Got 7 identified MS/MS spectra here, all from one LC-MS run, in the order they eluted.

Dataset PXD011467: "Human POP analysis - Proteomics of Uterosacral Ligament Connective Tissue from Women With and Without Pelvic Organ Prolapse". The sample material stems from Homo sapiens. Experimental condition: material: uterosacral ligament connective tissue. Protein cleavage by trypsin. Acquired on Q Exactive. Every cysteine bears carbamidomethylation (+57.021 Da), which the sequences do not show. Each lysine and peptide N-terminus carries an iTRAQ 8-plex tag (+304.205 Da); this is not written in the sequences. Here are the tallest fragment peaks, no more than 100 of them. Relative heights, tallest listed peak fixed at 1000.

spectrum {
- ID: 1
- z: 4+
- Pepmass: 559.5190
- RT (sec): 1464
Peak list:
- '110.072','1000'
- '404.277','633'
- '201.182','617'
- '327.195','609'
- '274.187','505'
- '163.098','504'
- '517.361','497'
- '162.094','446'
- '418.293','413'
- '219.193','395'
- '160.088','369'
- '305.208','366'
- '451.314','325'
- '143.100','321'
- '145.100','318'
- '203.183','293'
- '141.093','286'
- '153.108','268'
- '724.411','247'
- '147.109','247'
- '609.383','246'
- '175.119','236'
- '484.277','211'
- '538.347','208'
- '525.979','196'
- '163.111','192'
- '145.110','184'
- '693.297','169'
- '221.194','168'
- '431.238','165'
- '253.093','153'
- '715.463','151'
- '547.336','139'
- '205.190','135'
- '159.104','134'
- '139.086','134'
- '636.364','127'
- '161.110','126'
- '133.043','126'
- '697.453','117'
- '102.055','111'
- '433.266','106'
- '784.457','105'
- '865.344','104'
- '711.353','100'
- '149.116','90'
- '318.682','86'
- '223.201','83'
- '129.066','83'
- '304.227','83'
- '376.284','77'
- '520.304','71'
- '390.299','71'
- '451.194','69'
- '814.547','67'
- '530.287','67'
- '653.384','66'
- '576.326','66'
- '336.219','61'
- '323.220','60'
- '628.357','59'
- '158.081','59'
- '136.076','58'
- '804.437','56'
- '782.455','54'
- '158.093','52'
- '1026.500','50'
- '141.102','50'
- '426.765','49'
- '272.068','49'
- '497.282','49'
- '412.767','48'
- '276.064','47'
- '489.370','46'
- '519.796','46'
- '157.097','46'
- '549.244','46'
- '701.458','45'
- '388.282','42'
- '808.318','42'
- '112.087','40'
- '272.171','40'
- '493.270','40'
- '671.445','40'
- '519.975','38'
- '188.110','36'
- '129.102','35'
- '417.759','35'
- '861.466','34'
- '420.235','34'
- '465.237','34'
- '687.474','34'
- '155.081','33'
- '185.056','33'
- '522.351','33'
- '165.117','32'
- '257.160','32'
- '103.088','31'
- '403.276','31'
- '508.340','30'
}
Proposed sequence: IECDDKGDGSCDVR as its M+1 isotope 0.90
Peak annotations: immonium E = 102.055; immonium R-NH3 = 112.087; immonium C(cam) = 133.043; y1-NH3+ = 158.093; y1+ = 175.119; y2-NH3+ = 257.160; y2+ = 274.187; a1+ = 390.299; b1+ = 418.293; b2+ = 547.336; y4+ = 549.244; y6+ = 693.297; y7+ = 808.318; y8+ = 865.344

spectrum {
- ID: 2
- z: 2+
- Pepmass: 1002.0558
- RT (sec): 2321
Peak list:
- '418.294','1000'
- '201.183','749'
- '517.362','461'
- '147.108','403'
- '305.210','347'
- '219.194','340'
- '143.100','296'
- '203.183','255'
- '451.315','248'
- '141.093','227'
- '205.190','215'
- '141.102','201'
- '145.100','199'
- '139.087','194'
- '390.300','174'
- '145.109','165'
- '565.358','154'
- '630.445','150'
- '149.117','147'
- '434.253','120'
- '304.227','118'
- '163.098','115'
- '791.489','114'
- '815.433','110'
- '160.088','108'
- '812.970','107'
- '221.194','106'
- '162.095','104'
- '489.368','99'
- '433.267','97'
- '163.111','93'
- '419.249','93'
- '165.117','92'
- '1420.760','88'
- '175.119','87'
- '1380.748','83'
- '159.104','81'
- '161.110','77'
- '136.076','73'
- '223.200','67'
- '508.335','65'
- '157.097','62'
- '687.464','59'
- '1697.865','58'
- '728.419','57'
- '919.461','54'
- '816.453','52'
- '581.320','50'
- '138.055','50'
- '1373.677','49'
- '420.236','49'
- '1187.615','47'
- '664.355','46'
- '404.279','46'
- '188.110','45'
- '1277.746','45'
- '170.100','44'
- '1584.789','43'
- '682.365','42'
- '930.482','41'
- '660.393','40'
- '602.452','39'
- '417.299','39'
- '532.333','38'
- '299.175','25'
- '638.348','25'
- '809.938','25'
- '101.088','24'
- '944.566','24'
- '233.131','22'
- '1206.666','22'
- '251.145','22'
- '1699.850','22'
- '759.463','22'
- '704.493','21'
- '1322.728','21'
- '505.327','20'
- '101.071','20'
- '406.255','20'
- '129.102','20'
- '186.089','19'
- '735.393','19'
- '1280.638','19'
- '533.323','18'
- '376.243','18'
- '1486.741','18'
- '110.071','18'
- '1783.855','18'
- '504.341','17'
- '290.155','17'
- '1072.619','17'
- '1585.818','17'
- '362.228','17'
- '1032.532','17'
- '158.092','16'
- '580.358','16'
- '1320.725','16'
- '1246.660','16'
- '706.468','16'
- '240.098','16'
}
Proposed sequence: IVLGQEQDSYGGK as its M+1 isotope 0.99
Peak annotations: immonium Q = 101.071; immonium Y = 136.076; tag ion = 305.210; a1+ = 390.300; b1+ = 418.294; y1+ = 451.315; a2+ = 489.368; y2+ = 508.335; b2+ = 517.362; y3+ = 565.358; a3+ = 602.452; b3+ = 630.445; b4+ = 687.464; y4+ = 728.419; y6+ = 930.482; b6+ = 944.566; b7+ = 1072.619

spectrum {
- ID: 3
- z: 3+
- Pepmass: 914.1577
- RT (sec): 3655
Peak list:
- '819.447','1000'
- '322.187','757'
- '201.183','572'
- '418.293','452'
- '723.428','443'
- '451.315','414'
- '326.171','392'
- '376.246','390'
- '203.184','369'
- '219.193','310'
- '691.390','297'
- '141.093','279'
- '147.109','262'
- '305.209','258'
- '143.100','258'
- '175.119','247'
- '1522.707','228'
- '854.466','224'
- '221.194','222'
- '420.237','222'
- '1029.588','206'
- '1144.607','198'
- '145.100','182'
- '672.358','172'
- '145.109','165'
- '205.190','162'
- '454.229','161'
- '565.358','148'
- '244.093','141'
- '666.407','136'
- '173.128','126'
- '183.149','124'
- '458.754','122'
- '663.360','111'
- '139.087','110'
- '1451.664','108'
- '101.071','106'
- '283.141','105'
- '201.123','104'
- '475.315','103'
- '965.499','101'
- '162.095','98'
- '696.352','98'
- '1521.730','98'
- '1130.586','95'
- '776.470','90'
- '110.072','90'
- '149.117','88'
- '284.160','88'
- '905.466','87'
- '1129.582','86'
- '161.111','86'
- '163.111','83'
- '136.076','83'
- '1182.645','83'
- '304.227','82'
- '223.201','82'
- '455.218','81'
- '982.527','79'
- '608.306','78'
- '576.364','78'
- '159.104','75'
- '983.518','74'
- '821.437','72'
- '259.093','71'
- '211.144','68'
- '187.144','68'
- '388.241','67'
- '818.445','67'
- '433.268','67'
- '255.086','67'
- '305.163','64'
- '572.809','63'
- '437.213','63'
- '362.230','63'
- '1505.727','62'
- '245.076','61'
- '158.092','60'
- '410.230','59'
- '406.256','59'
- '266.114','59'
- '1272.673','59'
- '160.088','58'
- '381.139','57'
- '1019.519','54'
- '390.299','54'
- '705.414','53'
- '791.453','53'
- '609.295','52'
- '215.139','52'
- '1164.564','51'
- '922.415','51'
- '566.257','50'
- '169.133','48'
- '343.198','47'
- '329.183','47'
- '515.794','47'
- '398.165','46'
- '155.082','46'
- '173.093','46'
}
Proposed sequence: LGTDQPLDQATISLQMGTNK as its M+1 isotope 0.95
Peak annotations: immonium Q = 101.071; tag ion = 305.209; internal-PLD = 326.171; internal-SLQ = 329.183; a1+ = 390.299; b1+ = 418.293; y1+ = 451.315; internal-DQPL = 454.229; b2+ = 475.315; y2+ = 565.358; b3+ = 576.364; y3+ = 666.407; b4+ = 691.390; y4-H2O+ = 705.414; y4+ = 723.428; a5+ = 791.453; b5+ = 819.447; y5+ = 854.466; y6-NH3+ = 965.499; y6+ = 982.527; b7+ = 1029.588; b8+ = 1144.607; y8+ = 1182.645; b9+ = 1272.673

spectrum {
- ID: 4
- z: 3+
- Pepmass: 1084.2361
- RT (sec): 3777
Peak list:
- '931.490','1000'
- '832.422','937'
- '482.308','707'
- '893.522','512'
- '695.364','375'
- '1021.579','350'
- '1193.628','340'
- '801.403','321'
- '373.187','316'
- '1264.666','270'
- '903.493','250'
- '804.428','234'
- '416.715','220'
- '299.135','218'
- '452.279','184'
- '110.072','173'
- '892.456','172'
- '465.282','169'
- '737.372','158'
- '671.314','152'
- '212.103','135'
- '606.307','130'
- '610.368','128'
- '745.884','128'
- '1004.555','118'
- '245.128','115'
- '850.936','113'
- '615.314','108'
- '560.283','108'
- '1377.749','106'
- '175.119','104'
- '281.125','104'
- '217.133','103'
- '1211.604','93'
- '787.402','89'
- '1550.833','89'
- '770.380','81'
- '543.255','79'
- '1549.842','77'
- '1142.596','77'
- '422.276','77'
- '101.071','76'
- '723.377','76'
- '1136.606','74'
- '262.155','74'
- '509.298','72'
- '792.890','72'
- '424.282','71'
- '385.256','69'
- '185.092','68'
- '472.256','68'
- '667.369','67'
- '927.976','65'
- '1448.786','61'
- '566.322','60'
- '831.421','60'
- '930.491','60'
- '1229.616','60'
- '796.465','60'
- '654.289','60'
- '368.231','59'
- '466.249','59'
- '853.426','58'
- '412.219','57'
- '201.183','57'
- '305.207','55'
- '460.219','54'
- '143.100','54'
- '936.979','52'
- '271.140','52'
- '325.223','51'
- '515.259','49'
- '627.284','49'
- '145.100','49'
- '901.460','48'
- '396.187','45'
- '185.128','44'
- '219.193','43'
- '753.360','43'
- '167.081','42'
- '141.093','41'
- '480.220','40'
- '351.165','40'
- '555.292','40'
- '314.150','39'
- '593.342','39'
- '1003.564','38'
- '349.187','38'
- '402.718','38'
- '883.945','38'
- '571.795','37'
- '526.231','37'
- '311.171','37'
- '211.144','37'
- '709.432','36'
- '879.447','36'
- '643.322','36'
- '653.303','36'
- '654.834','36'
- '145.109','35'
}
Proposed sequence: FGGEHVPNSPFQVTALAGDQPSVQPPLR as its M+1 isotope 0.99
Peak annotations: immonium Q = 101.071; immonium H = 110.072; internal-SP-H2O = 167.081; y1+ = 175.119; internal-SP = 185.092; internal-AL = 185.128; internal-PL = 211.144; internal-PN = 212.103; internal-PF-CO = 217.133; internal-PF = 245.128; internal-PNS-H2O = 281.125; internal-PNS = 299.135; internal-VPN = 311.171; y3-NH3+ = 368.231; internal-PFQ = 373.187; y3+ = 385.256; internal-PNSP = 396.187; internal-QPSV = 412.219; b5++ = 416.715; a1+ = 424.282; b1+ = 452.279; internal-SPFQ = 460.219; y4-NH3+ = 465.282; b6++ = 466.249; internal-PFQV = 472.256; y4+ = 482.308; b2+ = 509.298; internal-PNSPF = 543.255; y10-NH3++ = 560.283; b3+ = 566.322; b8++ = 571.795; y5-NH3+ = 593.342; b9-H2O++ = 606.307; y5+ = 610.368; b9++ = 615.314; b10-H2O++ = 654.834; a4+ = 667.369; internal-PNSPFQ = 671.314; b4+ = 695.364; y6+ = 709.432; b11++ = 737.372; b12-NH3++ = 792.890; y7+ = 796.465; b12++ = 801.403; a5+ = 804.428; b5+ = 832.422; b13++ = 850.936; b14-H2O++ = 892.456; y8+ = 893.522; b14++ = 901.460; a6+ = 903.493; b15-H2O++ = 927.976; b6+ = 931.490; b15++ = 936.979; y9-H2O+ = 1003.564; y9-NH3+ = 1004.555; y9+ = 1021.579; y10+ = 1136.606; b8+ = 1142.596; y11+ = 1193.628; b9-H2O+ = 1211.604; b9+ = 1229.616; y12+ = 1264.666; y13+ = 1377.749; y14+ = 1448.786; y15+ = 1549.842; y15+ isotope = 1550.833

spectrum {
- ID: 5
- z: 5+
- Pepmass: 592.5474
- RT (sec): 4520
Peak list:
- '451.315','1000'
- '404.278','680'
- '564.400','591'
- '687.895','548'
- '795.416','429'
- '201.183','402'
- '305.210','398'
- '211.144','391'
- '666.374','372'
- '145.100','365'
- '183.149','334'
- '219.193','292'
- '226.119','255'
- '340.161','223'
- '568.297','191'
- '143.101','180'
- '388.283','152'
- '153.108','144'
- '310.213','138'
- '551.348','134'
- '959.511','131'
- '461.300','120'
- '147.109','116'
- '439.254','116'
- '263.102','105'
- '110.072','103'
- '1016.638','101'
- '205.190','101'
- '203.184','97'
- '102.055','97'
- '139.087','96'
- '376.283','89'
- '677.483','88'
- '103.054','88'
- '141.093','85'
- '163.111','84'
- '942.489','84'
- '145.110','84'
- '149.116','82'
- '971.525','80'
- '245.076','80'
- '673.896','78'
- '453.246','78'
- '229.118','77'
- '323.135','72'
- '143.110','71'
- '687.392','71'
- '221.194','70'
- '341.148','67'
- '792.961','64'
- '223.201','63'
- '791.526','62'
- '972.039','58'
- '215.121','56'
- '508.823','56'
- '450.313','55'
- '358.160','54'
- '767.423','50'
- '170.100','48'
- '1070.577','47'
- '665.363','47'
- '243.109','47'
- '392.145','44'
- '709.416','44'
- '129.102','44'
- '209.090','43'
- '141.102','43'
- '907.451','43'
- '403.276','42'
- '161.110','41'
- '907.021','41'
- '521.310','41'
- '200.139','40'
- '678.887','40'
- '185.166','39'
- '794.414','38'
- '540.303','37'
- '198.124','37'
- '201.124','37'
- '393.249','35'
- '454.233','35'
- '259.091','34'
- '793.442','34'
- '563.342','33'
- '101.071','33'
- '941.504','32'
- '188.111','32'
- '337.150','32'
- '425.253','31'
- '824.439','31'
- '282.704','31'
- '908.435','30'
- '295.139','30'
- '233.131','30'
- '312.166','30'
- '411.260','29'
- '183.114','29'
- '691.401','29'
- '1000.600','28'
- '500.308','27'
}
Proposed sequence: VFDEFKPLVEEPQNLIK as its M+1 isotope 0.99
Peak annotations: immonium Q = 101.071; immonium E = 102.055; y2++ = 282.704; tag ion = 305.210; internal-PLV = 310.213; internal-PQN = 340.161; internal-VEE = 358.160; a1+ = 376.283; internal-FDE = 392.145; b1+ = 404.278; internal-PLVE = 439.254; y1+ = 451.315; internal-PQNL = 453.246; y6-NH3++ = 500.308; y6++ = 508.823; b2+ = 551.348; y2+ = 564.400; internal-PLVEE = 568.297; b3+ = 666.374; y3+ = 677.483; b6-H2O++ = 678.887; y9++ = 687.392; b6++ = 687.895; internal-EFK-H2O = 691.401; internal-EFK = 709.416; a4+ = 767.423; y4+ = 791.526; b8++ = 792.961; b4+ = 795.416; internal-DEFK = 824.439; b10++ = 907.021; b5+ = 942.489; y6+ = 1016.638

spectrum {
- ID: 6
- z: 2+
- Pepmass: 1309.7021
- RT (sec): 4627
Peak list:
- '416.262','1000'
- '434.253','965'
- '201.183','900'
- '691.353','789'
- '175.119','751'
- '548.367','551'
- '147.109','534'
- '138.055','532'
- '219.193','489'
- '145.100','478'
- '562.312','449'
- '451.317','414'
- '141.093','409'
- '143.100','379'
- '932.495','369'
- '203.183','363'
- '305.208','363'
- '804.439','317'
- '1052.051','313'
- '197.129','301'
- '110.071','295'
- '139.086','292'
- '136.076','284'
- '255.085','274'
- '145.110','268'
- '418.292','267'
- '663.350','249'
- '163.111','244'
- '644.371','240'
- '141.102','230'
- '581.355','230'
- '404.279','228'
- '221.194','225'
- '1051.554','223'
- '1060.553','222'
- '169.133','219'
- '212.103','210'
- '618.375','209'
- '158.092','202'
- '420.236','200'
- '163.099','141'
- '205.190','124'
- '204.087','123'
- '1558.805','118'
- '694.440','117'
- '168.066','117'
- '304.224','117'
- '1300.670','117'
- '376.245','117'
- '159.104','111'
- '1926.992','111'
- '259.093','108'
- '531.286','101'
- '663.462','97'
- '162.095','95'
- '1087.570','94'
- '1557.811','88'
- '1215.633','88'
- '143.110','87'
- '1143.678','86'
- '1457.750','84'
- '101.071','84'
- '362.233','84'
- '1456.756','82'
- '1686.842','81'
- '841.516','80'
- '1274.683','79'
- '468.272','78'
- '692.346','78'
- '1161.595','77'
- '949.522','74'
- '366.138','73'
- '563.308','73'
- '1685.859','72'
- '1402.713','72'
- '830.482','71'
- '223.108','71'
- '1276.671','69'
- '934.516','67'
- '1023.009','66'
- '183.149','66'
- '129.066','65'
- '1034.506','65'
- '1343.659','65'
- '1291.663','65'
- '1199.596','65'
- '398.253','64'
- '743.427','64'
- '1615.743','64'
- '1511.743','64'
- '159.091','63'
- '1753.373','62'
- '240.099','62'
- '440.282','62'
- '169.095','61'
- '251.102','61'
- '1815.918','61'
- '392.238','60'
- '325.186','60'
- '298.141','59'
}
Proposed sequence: EQELQQTLQQEQSVLDQLR as its M+1 isotope 0.85
Peak annotations: immonium Q = 101.071; y1-NH3+ = 158.092; y1+ = 175.119; y3+ = 416.262; b1+ = 434.253; y4+ = 531.286; b2+ = 562.312; y5+ = 644.371; a3+ = 663.350; b3+ = 691.353; y6+ = 743.427; b4+ = 804.439; y7+ = 830.482; b5+ = 932.495; b6+ = 1060.553; y9+ = 1087.570; b7+ = 1161.595; y10+ = 1215.633; b8+ = 1274.683; precursor-NH3++ = 1300.670; y12+ = 1456.756; y12+ isotope = 1457.750; y13+ = 1557.811; y13+ isotope = 1558.805; y14+ = 1685.859; y16+ = 1926.992

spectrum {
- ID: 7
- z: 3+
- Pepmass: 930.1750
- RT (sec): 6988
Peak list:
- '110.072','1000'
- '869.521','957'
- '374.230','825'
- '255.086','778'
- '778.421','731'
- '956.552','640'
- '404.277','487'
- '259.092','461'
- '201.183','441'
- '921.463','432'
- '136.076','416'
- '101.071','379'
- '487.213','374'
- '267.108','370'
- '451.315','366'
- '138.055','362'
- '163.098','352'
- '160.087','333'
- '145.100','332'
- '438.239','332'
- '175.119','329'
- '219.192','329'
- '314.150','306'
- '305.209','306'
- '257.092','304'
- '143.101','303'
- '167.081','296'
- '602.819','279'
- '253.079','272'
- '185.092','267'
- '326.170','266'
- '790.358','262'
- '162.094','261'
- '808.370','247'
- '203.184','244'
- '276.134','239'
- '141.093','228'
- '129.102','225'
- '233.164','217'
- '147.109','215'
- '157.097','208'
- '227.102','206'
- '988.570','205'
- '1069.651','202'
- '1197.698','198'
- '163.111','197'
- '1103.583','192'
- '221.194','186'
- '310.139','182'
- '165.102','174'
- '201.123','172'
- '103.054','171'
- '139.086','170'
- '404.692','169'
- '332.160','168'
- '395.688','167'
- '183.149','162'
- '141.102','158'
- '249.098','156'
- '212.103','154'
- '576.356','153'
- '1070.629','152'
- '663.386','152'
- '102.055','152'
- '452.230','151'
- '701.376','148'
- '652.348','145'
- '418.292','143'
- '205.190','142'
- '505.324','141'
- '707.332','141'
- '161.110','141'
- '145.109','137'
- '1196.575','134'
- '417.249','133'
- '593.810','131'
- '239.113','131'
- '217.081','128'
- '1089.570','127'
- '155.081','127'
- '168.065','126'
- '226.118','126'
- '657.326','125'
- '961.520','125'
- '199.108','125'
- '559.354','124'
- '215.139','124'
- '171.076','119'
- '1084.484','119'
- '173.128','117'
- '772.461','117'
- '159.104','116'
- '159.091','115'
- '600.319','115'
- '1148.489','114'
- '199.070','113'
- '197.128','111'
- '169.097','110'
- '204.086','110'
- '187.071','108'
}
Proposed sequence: VTASDPLDTLGSEGALSPGGVASLLR as its M+1 isotope 0.99
Peak annotations: immonium E = 102.055; y1+ = 175.119; tag ion = 305.209; b1+ = 404.277; b2+ = 505.324; y5+ = 559.354; b3+ = 576.356; b4+ = 663.386; y8+ = 772.461; b5+ = 778.421; y9+ = 869.521; y10+ = 956.552; b7+ = 988.570; y11+ = 1069.651; b8+ = 1103.583; y13+ = 1197.698